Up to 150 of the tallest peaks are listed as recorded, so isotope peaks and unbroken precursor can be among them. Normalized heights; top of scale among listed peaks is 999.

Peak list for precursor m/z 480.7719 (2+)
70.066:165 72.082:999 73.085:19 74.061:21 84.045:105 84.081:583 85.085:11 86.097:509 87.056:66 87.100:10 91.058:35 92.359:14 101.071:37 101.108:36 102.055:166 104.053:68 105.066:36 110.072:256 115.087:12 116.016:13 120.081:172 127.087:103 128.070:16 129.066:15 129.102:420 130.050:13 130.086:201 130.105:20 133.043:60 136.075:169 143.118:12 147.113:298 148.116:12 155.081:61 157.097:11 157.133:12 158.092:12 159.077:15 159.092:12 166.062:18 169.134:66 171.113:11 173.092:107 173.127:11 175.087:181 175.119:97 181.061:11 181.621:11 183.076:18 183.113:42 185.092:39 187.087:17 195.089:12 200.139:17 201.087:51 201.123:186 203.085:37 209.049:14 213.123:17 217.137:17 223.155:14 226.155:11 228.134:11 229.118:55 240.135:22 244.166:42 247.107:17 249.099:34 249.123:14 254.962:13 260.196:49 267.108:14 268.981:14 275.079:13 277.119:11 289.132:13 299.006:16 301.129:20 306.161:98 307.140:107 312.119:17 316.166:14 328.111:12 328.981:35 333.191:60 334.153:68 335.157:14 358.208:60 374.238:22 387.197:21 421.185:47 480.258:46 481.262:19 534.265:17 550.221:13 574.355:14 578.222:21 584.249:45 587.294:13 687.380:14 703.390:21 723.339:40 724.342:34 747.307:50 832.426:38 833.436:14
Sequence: KEESLNLK
How sure: firm
PTMs: none
Chemical formula: C41H73N11O15
Calculated mass: 959.5288 Da
Precursor mass error: +0.5 ppm
Bond coverage: 7 of 7
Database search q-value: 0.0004
Protein: BAHD acyltransferase DCR (LOC100818158, I1L341)
Location: 8-15
Taxon: Glycine max
Ions assigned:
y1+	147.113
y2+	260.196
y3+	374.238
y4++	244.166
y5+	574.355
y6+	703.390
y7+	832.426
b5+	587.294
y1-H2O+	129.102
y1-NH3+	130.086
b2-H2O+	240.135
a1+	101.108
imm(E-H2O)	84.045
imm(K-NH3)	84.081
imm(L/I)	86.097
imm(N)	87.056
imm(E)	102.055
imm(K-NH3) 13C	85.085
imm(L/I) 13C	87.100
y1-H2O+ 13C	130.105
y1+ 13C	148.116
y7+ 13C	833.436

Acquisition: The sample was taken from Glycine max. Recorded for this sample: material: leaf; setting: growth chamber, vermiculite; time: 28 days after planting. Proteolysis was carried out with trypsin. The mass spectrometer was Q Exactive HF.